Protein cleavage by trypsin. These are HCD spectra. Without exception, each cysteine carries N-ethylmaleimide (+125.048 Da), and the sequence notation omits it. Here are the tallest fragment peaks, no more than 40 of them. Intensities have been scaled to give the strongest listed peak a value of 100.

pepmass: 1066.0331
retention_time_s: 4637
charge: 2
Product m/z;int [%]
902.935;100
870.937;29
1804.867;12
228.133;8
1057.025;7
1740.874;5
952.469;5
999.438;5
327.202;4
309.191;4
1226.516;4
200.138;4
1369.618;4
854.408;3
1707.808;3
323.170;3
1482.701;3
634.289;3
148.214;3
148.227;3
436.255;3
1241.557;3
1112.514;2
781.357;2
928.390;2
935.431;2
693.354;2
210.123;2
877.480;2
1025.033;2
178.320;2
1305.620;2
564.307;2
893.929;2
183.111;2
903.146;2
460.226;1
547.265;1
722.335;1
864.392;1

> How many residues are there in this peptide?
It contains 21 residues.

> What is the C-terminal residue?
Residue: arginine (R).

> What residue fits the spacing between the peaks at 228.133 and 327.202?
The residue matching the gap of 99.069 is valine (V), residue mass 99.068.

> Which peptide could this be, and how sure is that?
* QVVPPQLQEIAM[+15.9949]FSSGGGGGR	very high, 99%

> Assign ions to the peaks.
* 200.138 = a2
* 210.123 = b2-H2O
* 228.133 = b2
* 309.191 = b3-H2O
* 323.170 = int(PPQ)
* 327.202 = b3
* 436.255 = int(PPQL)
* 460.226 = y6
* 634.289 = y8
* 693.354 = int(PPQLQE)
* 781.357 = y9
* 854.408 = y17++
* 864.392 = y10-CH4SO
* 870.937 = y18-CH4SO++
* 893.929 = y18-H2O++
* 902.935 = y18++
* 928.390 = y10
* 935.431 = y11-CH4SO
* 952.469 = y19++
* 999.438 = y11
* 1057.025 = prec-H2O++
* 1112.514 = y12
* 1241.557 = y13
* 1305.620 = y14-CH4SO
* 1369.618 = y14
* 1482.701 = y15
* 1707.808 = y17
* 1740.874 = y18-CH4SO
* 1804.867 = y18

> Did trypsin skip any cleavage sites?
No site was missed.